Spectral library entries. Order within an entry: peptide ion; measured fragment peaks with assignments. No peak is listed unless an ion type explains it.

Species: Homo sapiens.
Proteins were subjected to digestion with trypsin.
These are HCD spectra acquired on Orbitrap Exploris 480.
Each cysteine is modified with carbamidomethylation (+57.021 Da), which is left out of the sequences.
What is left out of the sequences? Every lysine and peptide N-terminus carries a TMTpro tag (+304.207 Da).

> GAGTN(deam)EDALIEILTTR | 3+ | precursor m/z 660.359
175.119  903 "y1", 305.214  999 "cleaved tag", 362.236  172 "b1",
377.214  226 "y3", 433.272  320 "b2", 490.295  361 "b3",
573.331  148 "b4-H2O", 591.341  612 "b4", 603.382  381 "y5",
732.426  669 "y6", 845.510  425 "y7", 950.438  267 "b7",
1021.476  287 "b8", 1144.656  141 "y10"
Reliability: 0.95